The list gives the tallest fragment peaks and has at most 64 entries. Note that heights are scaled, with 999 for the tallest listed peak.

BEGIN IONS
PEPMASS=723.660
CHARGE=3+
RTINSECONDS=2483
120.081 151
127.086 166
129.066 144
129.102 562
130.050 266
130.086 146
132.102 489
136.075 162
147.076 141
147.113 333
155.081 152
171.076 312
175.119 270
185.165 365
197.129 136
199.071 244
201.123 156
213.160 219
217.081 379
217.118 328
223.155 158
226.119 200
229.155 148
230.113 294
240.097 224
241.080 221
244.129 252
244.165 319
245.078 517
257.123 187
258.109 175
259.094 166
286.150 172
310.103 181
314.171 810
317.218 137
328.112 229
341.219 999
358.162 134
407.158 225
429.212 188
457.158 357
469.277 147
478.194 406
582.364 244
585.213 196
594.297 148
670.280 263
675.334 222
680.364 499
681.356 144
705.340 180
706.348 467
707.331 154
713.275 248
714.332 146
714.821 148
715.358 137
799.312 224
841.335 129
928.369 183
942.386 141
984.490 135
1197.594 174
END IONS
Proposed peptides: not identified
Precursor neutral mass: 2167.958 Da

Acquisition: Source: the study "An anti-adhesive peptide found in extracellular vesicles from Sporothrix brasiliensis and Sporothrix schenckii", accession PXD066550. The specimen is from Sporothrix sp. Protease used: trypsin. Tandem mass spectra were obtained on Orbitrap Exploris 480 by means of HCD fragmentation.